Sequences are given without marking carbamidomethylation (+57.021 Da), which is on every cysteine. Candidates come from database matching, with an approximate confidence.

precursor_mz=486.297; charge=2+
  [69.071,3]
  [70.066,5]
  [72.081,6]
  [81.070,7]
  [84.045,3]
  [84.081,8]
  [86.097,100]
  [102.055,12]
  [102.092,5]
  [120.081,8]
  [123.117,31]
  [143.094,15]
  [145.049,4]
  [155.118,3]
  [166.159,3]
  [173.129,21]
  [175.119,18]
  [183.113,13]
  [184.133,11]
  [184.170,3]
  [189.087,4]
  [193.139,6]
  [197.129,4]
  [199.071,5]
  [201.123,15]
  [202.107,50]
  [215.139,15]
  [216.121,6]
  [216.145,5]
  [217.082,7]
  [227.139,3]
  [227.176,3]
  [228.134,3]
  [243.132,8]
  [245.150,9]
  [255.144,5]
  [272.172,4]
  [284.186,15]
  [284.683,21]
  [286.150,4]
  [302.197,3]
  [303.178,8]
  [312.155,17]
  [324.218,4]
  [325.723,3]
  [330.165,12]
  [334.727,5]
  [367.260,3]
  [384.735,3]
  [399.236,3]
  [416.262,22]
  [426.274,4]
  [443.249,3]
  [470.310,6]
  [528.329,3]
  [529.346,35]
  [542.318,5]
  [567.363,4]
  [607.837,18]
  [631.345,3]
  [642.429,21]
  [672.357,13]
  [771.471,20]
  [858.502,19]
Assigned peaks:
m/z 84.045: E-H2O immonium
m/z 86.097: L/I immonium
m/z 102.055: E immonium
m/z 173.129: a2
m/z 175.119: y1
m/z 183.113: b2-H2O
m/z 189.087: SE-CO internal
m/z 199.071: SE-H2O internal
m/z 201.123: b2
m/z 215.139: EI-CO internal
m/z 216.145: EI-CO internal isotope
m/z 217.082: SE internal
m/z 227.176: II internal
m/z 243.132: EI internal
m/z 286.150: y2-NH3
m/z 303.178: y2
m/z 312.155: b3-H2O
m/z 330.165: b3
m/z 399.236: y3-NH3
m/z 416.262: y3
m/z 443.249: b4
m/z 529.346: y4
m/z 642.429: y5
m/z 771.471: y6
m/z 858.502: y7
Best match: LSEIILQR
Posterior probability: 99%
PTMs: none
Calculated monoisotopic mass: 970.5811 Da
From protein: Mitochondrial Processing Peptidase alpha subunit (MPP, D8LCU2)
Organism: Ectocarpus siliculosus
Measured neutral mass: 970.579 Da
Order not fixed by the main ion series: none

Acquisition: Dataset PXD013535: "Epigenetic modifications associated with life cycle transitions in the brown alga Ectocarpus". The material is from Ectocarpus siliculosus. Sample details: strain: Ec32; material: histones from isolated nuclei; extract: acid-extracted histones, SDS-PAGE gel band, protease digest. Digest: trypsin. The instrument was Q Exactive HF-X, and the fragmentation method was HCD.